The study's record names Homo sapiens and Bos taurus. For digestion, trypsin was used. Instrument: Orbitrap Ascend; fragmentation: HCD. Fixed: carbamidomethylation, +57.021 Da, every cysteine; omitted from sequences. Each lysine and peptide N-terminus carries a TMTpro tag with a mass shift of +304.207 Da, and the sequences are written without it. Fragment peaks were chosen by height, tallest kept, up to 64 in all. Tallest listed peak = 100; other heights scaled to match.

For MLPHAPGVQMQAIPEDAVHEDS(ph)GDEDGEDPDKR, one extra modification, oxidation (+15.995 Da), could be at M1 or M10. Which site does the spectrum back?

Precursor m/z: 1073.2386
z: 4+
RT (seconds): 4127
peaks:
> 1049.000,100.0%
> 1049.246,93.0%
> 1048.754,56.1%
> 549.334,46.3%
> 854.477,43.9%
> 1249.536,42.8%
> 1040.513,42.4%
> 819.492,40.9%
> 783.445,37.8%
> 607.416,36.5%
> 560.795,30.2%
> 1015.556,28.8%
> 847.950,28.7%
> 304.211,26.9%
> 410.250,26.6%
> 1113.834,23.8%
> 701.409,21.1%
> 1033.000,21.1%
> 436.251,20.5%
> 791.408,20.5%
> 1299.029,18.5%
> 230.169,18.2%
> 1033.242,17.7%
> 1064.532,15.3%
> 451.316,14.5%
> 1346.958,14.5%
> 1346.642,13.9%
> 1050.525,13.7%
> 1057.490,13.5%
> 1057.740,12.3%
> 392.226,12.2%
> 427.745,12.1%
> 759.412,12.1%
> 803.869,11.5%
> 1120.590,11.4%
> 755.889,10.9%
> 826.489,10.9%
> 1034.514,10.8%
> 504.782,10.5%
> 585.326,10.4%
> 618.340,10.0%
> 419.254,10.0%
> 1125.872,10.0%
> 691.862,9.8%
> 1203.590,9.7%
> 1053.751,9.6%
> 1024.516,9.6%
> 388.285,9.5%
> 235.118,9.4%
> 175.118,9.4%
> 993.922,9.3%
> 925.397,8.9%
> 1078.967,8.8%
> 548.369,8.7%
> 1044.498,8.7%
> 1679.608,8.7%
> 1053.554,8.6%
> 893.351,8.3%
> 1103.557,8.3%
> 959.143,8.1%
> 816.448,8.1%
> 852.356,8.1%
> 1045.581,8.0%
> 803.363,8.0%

Checked against b2 at 549.334, b4 at 783.445 and b5 at 854.477: M10 fits, no fit for M1. The modified residue is M10: MLPHAPGVQM(ox)QAIPEDAVHEDS(ph)GDEDGEDPDKR.

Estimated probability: 99%
Ion assignments: y1 at 175.12, int(PH) at 235.12, y2++ at 304.21, b4++ at 392.23, y4++ at 410.25, b5++ at 427.75, b1 at 436.25, b7++ at 504.78, b2 at 549.33, y7++ at 560.80, y2 at 607.42, b9++ at 618.34, b10++ at 691.86, b11++ at 755.89, b4 at 783.45, b12++ at 791.41, y12-H3PO4++ at 803.36, y12-H3PO4++ isotope at 803.87, y4 at 819.49, a5 at 826.49, b13++ at 847.95, y12++ at 852.36, b5 at 854.48, y14-H3PO4++ at 925.40, y15-H3PO4++ at 993.92, b18++ at 1103.56, y7 at 1120.59, y20-H3PO4++ at 1249.54, y9-H2O at 1346.64